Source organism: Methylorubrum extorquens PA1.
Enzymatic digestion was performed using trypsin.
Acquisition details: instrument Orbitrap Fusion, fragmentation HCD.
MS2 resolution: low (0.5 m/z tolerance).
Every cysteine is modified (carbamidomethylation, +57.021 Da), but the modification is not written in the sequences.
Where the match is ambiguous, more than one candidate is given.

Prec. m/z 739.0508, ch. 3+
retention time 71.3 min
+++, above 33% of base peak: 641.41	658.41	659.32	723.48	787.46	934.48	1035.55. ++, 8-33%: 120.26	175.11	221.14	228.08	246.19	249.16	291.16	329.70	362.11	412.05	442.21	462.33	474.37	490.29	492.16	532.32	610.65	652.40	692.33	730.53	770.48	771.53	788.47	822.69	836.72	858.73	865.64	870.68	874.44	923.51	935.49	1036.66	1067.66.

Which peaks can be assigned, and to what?
imm F: 120.26
y1: 175.11
y2: 246.19
y6^2: 329.70
b7^2: 362.11
b8^2: 412.05
b9^2: 462.33
y4: 490.29
b13^2: 641.41
b6: 652.40
y6: 658.41
y6 isotope: 659.32
b7: 723.48
b15-H2O^2 or y7-NH3: 770.48
y7: 787.46
b8: 822.69
b9: 923.51
y8: 934.48
y8 isotope: 935.49
y9: 1035.55
y9 isotope: 1036.66
b11: 1067.66

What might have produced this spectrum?
GRPLDLAVTGSLTFEPADEAR (secure)

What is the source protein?
1-deoxy-D-xylulose 5-phosphate reductoisomerase (dxr, A0A2N9ASX5), residues 283 to 303 (not unique: other genes encoding it, 1).

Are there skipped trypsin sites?
No, none.

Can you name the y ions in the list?
y1, y2, y4, y6, y7, y8 and y9.